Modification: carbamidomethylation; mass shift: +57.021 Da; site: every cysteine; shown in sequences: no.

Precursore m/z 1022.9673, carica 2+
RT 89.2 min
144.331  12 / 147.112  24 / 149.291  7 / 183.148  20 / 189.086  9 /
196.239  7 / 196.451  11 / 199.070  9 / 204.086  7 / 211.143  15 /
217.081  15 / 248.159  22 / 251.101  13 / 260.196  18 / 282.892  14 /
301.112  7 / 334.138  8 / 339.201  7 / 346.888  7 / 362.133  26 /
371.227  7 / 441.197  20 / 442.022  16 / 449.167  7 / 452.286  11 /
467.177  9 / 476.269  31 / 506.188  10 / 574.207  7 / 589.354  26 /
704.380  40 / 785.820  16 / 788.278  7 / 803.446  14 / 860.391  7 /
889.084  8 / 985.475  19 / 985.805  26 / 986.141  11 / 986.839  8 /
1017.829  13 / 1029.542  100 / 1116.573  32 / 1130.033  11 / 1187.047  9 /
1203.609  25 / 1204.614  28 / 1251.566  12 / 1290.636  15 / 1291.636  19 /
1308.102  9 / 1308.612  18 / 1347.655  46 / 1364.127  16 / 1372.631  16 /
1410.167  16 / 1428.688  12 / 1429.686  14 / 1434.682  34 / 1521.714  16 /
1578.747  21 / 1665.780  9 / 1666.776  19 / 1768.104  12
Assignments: 147.112 is y(1) +K | 260.196 is y(2) +L | 476.269 is y(4) +SE | 589.354 is y(5) +I | 704.380 is y(6) +D | 803.446 is y(7) +V | 1029.542 is y(9) +PE | 1116.573 is y(10) +S | 1203.609 is y(11) +S | 1290.636 is y(12) +S | 1347.655 is y(13) +G | 1434.682 is y(14) +S | 1521.714 is y(15) +S | 1578.747 is y(16) +G | 1665.780 is y(17) +S | 217.081 is b(2) +DT | 467.177 is b(4) +YS | 371.227 is y(3)-H2O | 199.070 is b(2)-H2O | 362.133 is b(3)-H2O | 449.167 is b(4)-H2O | 506.188 is b(5)-H2O | 189.086 is a(2) | 251.101 is int(YS) | 441.197 is int(PEVD) | 1204.614 is y(11) M+1 | 1291.636 is y(12) M+1 | 1666.776 is y(17) M+1
Sequences that fit:
1. DTYSGSSGSSSPEVDISELK (prob. 0.99)
Mods: none
Molecular formula: C84H133N21O38
Precursor error: +3.9 ppm
Cleavages seen: 16 of 19
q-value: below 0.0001
Protein: CTP synthase (CTPS1, A0A671WKC8)
Position in protein: 577-596
Measured neutral mass: 2043.920 Da
Residues whose order the peaks leave open: D1-T2, P12-E13, S17-E18

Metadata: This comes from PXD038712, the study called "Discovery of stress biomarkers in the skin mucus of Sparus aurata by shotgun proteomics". In terms of species, the sample is from Sparus aurata. Experimental condition: material: skin mucus; treatment: hypoxia. enzyme=trypsin. The instrument used was Q Exactive.